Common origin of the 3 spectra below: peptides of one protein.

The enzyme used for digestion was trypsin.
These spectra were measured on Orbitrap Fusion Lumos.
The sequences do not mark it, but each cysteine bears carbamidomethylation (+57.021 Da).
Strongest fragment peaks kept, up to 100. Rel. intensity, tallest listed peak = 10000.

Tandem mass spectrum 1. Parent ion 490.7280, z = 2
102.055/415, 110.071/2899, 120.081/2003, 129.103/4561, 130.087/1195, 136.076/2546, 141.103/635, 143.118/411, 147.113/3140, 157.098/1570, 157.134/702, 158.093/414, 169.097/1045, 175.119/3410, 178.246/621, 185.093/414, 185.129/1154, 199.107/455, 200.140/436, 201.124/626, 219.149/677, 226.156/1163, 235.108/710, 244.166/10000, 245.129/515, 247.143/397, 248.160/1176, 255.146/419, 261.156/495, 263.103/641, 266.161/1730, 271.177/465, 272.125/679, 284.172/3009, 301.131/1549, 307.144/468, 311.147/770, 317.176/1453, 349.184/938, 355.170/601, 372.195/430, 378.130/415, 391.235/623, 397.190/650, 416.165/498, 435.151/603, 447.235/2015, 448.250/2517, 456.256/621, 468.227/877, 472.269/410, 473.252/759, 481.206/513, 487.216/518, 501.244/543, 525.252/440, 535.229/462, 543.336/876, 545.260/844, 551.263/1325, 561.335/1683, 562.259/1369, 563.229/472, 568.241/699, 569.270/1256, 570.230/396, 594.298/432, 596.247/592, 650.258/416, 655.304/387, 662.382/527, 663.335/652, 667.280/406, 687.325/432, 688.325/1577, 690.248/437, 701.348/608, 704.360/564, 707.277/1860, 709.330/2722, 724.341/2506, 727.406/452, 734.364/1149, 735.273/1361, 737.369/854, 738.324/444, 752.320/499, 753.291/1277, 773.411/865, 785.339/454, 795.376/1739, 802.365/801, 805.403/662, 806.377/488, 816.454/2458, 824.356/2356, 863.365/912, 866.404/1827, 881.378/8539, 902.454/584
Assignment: VGDFDYHK, 0.99
Labelled peaks: imm H (110.071), imm F (120.081), a2 (129.103), y1-17 (130.087), imm Y (136.076), y1 (147.113), b2 (157.098), y2-18 (266.161), b3 (272.125), y2 (284.172), y5(2+) (355.170), DFD internal (378.130), GDFD internal (435.151), y3 (447.235), y4 (562.259), FDYH internal (563.229), y5 (709.330), y6 (824.356), y7-18 (863.365), y7 (881.378)

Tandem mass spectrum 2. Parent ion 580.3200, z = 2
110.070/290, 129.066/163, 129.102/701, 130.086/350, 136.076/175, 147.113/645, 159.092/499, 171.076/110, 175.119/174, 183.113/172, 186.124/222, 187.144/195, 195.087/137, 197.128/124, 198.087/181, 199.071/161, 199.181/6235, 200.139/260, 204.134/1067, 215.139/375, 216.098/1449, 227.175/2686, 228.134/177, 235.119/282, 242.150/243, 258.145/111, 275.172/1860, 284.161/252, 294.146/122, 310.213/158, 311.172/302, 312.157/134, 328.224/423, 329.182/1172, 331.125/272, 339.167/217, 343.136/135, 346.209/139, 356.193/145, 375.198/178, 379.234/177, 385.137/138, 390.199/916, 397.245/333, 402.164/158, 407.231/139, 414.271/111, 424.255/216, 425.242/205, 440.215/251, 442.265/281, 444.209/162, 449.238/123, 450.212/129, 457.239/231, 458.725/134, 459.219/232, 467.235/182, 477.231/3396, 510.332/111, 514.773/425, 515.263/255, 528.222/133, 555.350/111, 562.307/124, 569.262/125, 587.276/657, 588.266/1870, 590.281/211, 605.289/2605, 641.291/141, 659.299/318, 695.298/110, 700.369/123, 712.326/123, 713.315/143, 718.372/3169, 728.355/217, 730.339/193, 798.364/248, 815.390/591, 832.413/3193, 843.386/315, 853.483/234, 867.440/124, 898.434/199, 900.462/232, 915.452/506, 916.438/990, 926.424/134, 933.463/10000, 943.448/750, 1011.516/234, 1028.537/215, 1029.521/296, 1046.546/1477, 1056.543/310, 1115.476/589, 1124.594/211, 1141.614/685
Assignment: LLTNLQSDAGK, 0.99
Labelled peaks: AG internal (129.066), y1-18 (129.102), y1-17 (130.086), y1 (147.113), y2-18 (186.124), LT-28 internal (187.144), LT-18 internal (197.128), TN-18 internal (198.087), a2 (199.181), NL-28 internal (200.139), y2 (204.134), LT internal (215.139), TN internal (216.098), b2 (227.175), NL internal (228.134), LQ internal (242.150), y3-17 (258.145), y3 (275.172), y6-18(2+) (294.146), b3-18 (310.213), LTN-18 internal (311.172), b3 (328.224), LTN internal (329.182), QSD internal (331.125), NLQ internal (356.193), y4 (390.199), QSDA internal (402.164), a4 (414.271), b4-18 (424.255), b4-17 (425.242), b4 (442.265), LQSD internal (444.209), TNLQ internal (457.239), y9-17(2+) (458.725), y5-18 (459.219), y9(2+) (467.235), y5 (477.231), y10-18(2+) (514.773), y10-17(2+) (515.263), b5 (555.350), y6-18 (587.276), y6-17 (588.266), y6 (605.289), y7-18 (700.369), y7 (718.372), y8-17 (815.390), y8 (832.413), y9-18 (915.452), y9-17 (916.438), y9 (933.463), y10-18 (1028.537), y10-17 (1029.521), y10 (1046.546)

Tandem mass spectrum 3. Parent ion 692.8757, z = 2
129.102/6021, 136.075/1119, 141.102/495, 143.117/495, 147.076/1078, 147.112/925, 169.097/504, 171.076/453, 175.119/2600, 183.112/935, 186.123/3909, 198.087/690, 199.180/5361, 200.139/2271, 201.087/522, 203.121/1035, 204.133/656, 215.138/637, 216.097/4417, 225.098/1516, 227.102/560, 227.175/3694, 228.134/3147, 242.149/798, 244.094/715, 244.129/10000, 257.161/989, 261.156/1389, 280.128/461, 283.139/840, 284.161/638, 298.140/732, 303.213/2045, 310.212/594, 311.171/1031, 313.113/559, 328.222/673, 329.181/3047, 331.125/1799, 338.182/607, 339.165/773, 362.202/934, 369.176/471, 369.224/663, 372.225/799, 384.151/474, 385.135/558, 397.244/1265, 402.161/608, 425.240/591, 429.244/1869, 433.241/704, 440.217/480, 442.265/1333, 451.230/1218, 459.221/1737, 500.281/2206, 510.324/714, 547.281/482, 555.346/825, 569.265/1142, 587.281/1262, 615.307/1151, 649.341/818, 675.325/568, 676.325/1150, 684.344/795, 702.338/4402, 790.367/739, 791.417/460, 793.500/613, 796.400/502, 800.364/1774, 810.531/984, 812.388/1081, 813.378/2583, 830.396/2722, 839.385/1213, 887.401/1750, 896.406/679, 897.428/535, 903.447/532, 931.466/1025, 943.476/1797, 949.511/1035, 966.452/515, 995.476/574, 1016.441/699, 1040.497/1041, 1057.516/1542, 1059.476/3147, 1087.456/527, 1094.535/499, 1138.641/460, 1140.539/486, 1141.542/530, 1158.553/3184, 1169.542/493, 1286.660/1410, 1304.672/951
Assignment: LLTNLQSDAGKPQ, 0.99
Labelled peaks: y1 (147.076), a2 (199.180), y2-17 (227.102), b2 (227.175), DAG internal (244.094), y2 (244.129), AGK internal (257.161), b3-18 (310.212), LTN-18 internal (311.171), QSD-18 internal (313.113), b3 (328.222), LTN internal (329.181), QSD internal (331.125), y3 (372.225), QSDA internal (402.161), b4-17 (425.240), y4 (429.244), b4 (442.265), y5 (500.281), b5 (555.346), y6 (615.307), y7 (702.338), y8-18 (812.388), y8-17 (813.378), y8 (830.396), y9 (943.476), y10-17 (1040.497), y10 (1057.516), y11-17 (1141.542)

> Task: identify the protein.
Uncharacterized protein (g.24524, A0A1B6FXI1, Cuerna arida).

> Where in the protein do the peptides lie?
VGDFDYHK (504-511), LLTNLQSDAGK (641-651), LLTNLQSDAGKPQ (641-653).

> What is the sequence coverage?
3% of the sequence (21 out of 710 residues).